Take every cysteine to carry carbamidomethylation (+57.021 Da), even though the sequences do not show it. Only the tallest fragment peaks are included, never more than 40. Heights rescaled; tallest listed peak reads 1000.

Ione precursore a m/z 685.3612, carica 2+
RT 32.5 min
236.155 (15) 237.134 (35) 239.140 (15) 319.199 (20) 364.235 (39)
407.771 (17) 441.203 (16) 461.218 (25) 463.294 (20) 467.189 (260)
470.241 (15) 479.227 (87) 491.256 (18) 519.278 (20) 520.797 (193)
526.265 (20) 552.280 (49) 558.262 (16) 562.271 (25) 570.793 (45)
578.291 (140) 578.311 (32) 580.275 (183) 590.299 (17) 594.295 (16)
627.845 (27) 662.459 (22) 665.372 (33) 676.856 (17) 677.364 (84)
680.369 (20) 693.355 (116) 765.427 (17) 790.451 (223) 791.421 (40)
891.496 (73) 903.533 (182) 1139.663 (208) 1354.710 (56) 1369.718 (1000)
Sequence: DDVHLLVVCTAK [0.99]
Calculated monoisotopic mass: 1368.7071 Da | Mass error: +0.5 ppm | Source protein: ATP synthase gamma chain (atpG, Q57B87) | Organism: Brucella abortus | Residues the ladder does not order: T10-K12
Marked peaks: y3 319.199, y4 479.227, y5 578.291, y6 677.364, y7 790.451, y8 903.533, y9(2+) 520.797, y10 1139.663, y11(2+) 627.845, b4 467.189, b5 580.275, b6 693.355, b8 891.496, b9(2+) 526.265, y4-18 461.218, b5-18 562.271, a5 552.280, prec-17(2+) 676.856, prec 1369.718, int(VH) 237.134, int(HLL) 364.235

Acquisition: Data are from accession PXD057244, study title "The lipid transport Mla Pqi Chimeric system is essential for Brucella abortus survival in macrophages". Organism of origin: Brucella abortus. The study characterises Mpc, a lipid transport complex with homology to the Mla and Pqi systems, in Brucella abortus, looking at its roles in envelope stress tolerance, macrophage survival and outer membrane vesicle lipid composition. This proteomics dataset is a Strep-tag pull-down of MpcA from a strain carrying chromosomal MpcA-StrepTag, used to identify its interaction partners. Digestion of the proteins employed trypsin. Instrument used: timsTOF Pro.